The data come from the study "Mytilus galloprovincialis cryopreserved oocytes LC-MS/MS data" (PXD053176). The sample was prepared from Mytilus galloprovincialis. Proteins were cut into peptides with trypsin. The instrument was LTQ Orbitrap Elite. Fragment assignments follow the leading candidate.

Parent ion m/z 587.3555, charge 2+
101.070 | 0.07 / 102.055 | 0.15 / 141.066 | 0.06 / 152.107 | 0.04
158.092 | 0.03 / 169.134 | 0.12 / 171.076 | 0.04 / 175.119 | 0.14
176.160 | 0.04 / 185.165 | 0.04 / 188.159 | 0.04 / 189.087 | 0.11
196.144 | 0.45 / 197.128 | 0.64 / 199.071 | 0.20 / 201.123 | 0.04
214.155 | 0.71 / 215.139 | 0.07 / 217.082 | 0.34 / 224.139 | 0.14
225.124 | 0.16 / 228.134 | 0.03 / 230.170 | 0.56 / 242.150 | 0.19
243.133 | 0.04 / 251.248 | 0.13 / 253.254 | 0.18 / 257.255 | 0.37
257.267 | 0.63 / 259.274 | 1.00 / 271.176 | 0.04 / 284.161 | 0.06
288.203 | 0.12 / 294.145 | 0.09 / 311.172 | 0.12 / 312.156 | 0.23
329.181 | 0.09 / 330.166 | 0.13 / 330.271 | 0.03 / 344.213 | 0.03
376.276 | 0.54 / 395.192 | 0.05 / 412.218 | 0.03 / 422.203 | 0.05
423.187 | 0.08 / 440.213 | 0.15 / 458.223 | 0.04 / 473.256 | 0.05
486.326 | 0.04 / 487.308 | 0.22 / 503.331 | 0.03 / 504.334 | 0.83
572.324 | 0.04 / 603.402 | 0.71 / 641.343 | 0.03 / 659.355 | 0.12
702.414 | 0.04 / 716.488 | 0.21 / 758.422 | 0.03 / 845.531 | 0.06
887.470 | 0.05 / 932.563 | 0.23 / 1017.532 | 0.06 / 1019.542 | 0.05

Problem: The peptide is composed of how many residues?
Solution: 8 residues in total.

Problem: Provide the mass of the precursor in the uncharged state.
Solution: 1172.696 Da [(m/z − 1.00728) × 2].

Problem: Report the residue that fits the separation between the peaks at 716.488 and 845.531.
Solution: Gap: 129.043 | Match: glutamate (E) | Residue mass: 129.043

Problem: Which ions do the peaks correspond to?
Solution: y1 at 376.276, y2 at 504.334, y3 at 603.402, y4 at 716.488, y5 at 845.531, y6 at 932.563, b2 at 242.150, b3 at 329.181, b4 at 458.223, y2-H2O at 486.326, y2-NH3 at 487.308, b2-H2O at 224.139, b2-NH3 at 225.124, b3-H2O at 311.172, b3-NH3 at 312.156, b4-H2O at 440.213, a1 at 101.070, a2 at 214.155, int SE-CO at 189.087, int SE-H2O at 199.071, int LS at 201.123, int EI-CO at 215.139, int SE at 217.082, int VQ at 228.134, int EI at 243.133, int LSE at 330.166, imm E at 102.055, whole tag at 230.170

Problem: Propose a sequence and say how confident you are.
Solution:
#1 QLSEIVQK(tmt) [99%]